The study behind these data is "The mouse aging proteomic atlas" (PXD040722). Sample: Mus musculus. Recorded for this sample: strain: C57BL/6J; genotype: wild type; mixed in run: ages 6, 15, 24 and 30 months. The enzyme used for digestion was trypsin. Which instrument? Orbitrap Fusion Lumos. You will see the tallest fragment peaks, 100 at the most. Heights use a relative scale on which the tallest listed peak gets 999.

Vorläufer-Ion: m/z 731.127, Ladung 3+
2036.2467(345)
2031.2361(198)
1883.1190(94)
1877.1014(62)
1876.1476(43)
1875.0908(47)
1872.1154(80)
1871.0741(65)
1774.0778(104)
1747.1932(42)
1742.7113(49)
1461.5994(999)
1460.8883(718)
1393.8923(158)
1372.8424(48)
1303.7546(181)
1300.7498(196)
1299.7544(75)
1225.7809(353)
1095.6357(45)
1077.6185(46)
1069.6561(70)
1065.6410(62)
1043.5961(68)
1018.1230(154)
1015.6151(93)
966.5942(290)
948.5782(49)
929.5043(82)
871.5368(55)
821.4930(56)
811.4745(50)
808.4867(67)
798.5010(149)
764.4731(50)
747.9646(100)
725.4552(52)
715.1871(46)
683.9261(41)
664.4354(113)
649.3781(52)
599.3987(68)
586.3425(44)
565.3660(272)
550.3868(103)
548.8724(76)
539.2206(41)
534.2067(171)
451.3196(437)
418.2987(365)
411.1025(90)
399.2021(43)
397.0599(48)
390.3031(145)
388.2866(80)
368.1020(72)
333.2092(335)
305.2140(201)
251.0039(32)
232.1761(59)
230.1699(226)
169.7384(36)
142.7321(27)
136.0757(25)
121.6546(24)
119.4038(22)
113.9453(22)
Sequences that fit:
* (+304.21)-LFVK(+304.21)EPATFVK(+304.21) (0.99)
Share of listed intensity explained: 35%
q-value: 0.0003
Source protein: Titin (Ttn, A2ASS6)
Organism: Mus musculus
Measured neutral mass: 2190.359 Da
Order not shown by the fragments: P6-A7
Fragment assignments:
y1	451.3196
b1	418.2987
b5	1225.7809
y6	966.5942
b2	565.3660
tag ion	305.2140
y4	798.5010
a1	390.3031
b3	664.4354
y10	1774.0778
y2	550.3868
b8 2+	747.9646
b4 2+	548.8724
internal-FVK(+304.21)E	808.4867
b9 2+	821.4930
parent-NH3 3+	725.4552
y8 2+	764.4731
y6-H2O	948.5782
y7-H2O	1077.6185
y7	1095.6357